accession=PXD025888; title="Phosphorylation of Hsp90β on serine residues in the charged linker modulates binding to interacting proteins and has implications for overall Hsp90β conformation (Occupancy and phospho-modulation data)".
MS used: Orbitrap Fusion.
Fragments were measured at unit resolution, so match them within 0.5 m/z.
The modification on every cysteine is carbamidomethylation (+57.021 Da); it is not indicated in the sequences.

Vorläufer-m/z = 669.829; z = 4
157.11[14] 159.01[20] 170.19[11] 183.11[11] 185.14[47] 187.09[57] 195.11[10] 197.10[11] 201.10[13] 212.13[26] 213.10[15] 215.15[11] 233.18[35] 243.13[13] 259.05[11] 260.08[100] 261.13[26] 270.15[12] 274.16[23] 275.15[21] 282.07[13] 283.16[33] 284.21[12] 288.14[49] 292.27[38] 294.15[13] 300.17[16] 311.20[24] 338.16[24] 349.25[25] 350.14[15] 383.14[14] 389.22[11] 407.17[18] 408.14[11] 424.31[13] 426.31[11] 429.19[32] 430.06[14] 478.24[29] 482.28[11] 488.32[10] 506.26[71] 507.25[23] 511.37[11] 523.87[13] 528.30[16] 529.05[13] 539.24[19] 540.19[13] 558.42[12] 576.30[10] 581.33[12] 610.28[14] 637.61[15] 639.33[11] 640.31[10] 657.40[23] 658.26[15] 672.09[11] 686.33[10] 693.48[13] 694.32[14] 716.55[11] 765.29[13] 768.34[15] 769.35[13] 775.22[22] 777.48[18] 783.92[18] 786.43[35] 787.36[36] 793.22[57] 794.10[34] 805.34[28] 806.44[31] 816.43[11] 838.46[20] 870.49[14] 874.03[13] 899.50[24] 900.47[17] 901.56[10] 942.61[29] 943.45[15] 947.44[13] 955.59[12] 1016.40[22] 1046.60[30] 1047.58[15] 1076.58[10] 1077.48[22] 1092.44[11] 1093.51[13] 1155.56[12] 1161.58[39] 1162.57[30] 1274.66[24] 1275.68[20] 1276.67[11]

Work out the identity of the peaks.
159.01 = W immonium, 215.15 = y3^2+, 260.08 = a2, 270.15 = b2-18, 274.16 = y2-18, 288.14 = b2, 292.27 = y2, 429.19 = y3, 528.30 = y4, 581.33 = y9^2+, 639.33 = y5-18, 657.40 = y5, 694.32 = b6, 768.34 = y6-18, 786.43 = y6, 793.22 = y14^2+ or b7, 899.50 = y7, 900.47 = y7 M+1, 942.61 = y17^2+, 1046.60 = y8, 1047.58 = y8 M+1, 1092.44 = b10, 1161.58 = y9, 1162.57 = y9 M+1, 1274.66 = y10, 1275.68 = y10 M+1

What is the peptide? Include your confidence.
TWPDHGVPSDPGGVLDFLEEVHHK(+8.01), very strong

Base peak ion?
m/z 260.08 = a2; the first 2 residues (TW), charge 1+, minus CO.

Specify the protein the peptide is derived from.
Tyrosine-protein phosphatase non-receptor type 11 (PTPN11, Q06124), residues 422 to 445.

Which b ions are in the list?
b2, b6 and b10.

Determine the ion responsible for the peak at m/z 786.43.
The ion y6 accounts for m/z 786.43: the last 6 residues (EEVHHK), charge 1+.